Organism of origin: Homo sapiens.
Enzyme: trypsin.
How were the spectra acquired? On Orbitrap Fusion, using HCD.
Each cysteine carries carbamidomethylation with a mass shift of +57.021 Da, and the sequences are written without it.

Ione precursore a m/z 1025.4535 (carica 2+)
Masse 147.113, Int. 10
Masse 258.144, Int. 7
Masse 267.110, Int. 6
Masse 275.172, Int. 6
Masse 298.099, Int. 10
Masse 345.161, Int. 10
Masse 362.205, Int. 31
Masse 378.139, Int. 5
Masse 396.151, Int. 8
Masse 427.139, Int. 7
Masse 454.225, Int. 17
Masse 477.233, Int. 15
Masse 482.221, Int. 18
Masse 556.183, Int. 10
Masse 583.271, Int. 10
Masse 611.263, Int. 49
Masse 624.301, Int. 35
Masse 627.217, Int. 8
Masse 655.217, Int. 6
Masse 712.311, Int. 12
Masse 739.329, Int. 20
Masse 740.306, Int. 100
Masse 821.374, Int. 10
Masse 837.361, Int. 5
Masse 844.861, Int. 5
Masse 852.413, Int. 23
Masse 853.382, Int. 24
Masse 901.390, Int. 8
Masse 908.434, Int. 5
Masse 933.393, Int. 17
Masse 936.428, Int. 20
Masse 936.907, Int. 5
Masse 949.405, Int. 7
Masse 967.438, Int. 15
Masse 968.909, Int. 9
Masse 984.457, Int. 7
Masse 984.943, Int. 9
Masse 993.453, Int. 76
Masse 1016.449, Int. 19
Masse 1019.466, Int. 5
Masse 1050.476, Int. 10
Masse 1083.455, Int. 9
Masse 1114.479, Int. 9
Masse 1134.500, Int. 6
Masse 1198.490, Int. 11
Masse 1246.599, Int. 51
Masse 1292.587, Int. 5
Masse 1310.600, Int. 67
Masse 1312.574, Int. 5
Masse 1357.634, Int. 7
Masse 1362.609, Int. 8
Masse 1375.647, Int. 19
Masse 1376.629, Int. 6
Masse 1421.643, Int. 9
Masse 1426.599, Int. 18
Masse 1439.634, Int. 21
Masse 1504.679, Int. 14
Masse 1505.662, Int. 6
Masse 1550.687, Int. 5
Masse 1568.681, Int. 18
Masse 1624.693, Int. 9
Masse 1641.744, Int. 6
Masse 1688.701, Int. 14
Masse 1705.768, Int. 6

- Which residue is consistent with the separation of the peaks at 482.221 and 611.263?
  The spacing of 129.042 matches glutamate (E), whose residue mass is 129.043.

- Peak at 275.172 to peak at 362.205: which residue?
  The interval measures 87.033 and matches serine (S), residue mass 87.032.

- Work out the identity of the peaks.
  147.113 = y1 | 258.144 = y2-NH3 | 267.110 = int. HE | 275.172 = y2 | 298.099 = int. CH | 345.161 = b3 | 362.205 = y3 | 396.151 = int. HEE | 427.139 = int. CHE | 454.225 = a4 | 477.233 = y4 | 482.221 = b4 | 556.183 = int. CHEE | 583.271 = a5 | 611.263 = b5 | 624.301 = y5 | 712.311 = a6 | 739.329 = y6 | 740.306 = b6 | 821.374 = y14-CH4SO^2 | 837.361 = b7 | 844.861 = b14^2 | 852.413 = y7 | 853.382 = y14^2 | 901.390 = y15-CH4SO^2 | 908.434 = a8 | 933.393 = y15^2 | 936.428 = b8 | 936.907 = y16-CH4SO^2 | 967.438 = y8 | 968.909 = y16^2 | 993.453 = precursor-CH4SO^2 | 1016.449 = precursor-H2O^2 | 1019.466 = b9-CH4SO | 1050.476 = y9-CH4SO | 1083.455 = b9 | 1114.479 = y9 | 1134.500 = b10-CH4SO | 1198.490 = b10 | 1246.599 = y11-CH4SO | 1292.587 = y11-H2O | 1310.600 = y11 | 1362.609 = b12-CH4SO | 1375.647 = y12-CH4SO | 1421.643 = y12-H2O | 1426.599 = b12 | 1439.634 = y12 | 1504.679 = y13-CH4SO | 1550.687 = y13-H2O | 1568.681 = y13 | 1624.693 = b14-CH4SO | 1641.744 = y14-CH4SO | 1688.701 = b14

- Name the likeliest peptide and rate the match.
  IACHEEPVM[Oxidation]DLDFDSQK
Confidence: 0.99

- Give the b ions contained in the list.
  b3, b4, b5, b6, b7, b8, b9, b10, b12 and b14.

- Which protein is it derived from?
  Guanine nucleotide-binding protein subunit beta-like protein 1 (GNB1L, Q9BYB4), residues 204 to 220.

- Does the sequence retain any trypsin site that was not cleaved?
  None present.

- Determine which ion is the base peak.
  At m/z 740.306: b6, corresponding to the first 6 residues (IACHEE), charge 1+.